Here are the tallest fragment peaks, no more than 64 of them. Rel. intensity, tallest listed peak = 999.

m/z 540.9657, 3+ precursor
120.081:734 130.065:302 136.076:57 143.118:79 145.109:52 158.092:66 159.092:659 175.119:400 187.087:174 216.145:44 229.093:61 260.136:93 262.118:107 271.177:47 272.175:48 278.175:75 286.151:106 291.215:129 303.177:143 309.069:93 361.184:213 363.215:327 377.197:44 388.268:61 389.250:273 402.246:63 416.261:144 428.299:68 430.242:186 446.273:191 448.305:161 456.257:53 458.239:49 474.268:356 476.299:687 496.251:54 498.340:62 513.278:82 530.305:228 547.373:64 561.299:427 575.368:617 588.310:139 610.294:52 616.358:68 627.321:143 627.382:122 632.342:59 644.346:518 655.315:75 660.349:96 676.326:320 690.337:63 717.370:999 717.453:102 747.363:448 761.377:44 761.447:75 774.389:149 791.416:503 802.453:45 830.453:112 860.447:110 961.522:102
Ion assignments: 120.08 -> Imm-F, 476.30 -> b3+, 159.09 -> Imm-W, 575.37 -> b4+, 747.36 -> y7+, 561.30 -> y5+, 175.12 -> y1+, 363.22 -> b2+, 676.33 -> y6+, 389.25 -> y3+, 448.31 -> a3+, 860.45 -> y8+, 761.45 -> b5+, 158.09 -> y1-NH3+, 547.37 -> a4+, 145.11 -> cleaved tag, 271.18 -> y2-NH3+, 216.15 -> b1+
ID: [iTRAQ4plex]-AFIVWLAN[Deamidated]GDTLR (confidence 0.99)
PTMs: an iTRAQ 4-plex tag on the N-terminus and deamidation on N8 | Elemental formula: C73[13C]3H117N18[15N]O20 | Theoretical neutral mass: 1619.8793 Da | Bond coverage: 10 of 12 | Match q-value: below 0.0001 | Source protein: Transducin beta-like protein 2 (Tbl2, Q9R099) | Species: Mus musculus | Neutral mass: 1619.875 Da | Residues the ladder does not order: G9-D10, T11-L12

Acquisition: Material from Mus musculus was analysed. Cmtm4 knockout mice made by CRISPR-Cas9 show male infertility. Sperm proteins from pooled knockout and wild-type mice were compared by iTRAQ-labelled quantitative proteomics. Sample conditions: material: sperm; itraq mix: Cmtm4 knockout and wild type. The proteins were cleaved with trypsin. Note that the instrument was Q Exactive.